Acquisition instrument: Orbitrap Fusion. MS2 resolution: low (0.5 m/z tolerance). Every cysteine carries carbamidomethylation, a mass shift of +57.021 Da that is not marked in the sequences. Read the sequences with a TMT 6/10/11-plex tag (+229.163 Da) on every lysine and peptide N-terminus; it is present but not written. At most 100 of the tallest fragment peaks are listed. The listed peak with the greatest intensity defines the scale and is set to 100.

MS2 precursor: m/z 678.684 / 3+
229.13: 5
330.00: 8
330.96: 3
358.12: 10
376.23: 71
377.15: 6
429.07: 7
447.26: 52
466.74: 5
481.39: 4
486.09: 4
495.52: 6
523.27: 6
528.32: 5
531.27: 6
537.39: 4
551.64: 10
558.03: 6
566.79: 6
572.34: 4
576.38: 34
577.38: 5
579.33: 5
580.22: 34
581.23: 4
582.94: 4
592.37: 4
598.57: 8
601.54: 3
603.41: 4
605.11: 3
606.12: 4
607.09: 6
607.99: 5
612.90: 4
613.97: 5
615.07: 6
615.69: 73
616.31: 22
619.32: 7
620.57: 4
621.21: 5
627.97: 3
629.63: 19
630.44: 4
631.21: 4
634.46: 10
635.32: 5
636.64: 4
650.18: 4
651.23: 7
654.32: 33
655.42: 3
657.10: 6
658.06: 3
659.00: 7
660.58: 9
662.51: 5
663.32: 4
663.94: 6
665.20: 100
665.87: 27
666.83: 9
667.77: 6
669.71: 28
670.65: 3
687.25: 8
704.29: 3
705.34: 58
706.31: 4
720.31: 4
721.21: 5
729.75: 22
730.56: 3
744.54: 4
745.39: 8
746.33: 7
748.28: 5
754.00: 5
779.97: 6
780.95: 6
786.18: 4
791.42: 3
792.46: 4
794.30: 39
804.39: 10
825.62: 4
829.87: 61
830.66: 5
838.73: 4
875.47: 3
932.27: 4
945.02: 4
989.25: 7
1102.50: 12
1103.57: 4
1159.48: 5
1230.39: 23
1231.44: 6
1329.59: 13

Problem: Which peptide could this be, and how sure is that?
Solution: {"QAVS[Phospho]M[Oxidation]FLGAVEEAK": "99%"}

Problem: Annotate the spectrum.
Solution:
m/z 358.12: b1
m/z 376.23: y1
m/z 377.15: y1 iso1
m/z 447.26: y2
m/z 466.74: y7 2+
m/z 523.27: y8 2+
m/z 528.32: b3
m/z 531.27: b8-H3PO4 2+
m/z 551.64: b7 2+
m/z 566.79: b9-H3PO4 2+
m/z 576.38: y3
m/z 577.38: y3 iso1
m/z 580.22: b8 2+
m/z 615.69: b9 2+
m/z 665.20: b10 2+
m/z 687.25: y4-H2O
m/z 705.34: y4
m/z 706.31: y4 iso1
m/z 729.75: b11 2+
m/z 794.30: b12 2+
m/z 804.39: y5
m/z 829.87: b13 2+
m/z 875.47: y6
m/z 1102.50: b7
m/z 1103.57: b7 iso1
m/z 1159.48: b8
m/z 1230.39: b9
m/z 1231.44: b9 iso1
m/z 1329.59: b10

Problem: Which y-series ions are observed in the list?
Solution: y1, y2, y3, y4, y5, y6, y7 and y8.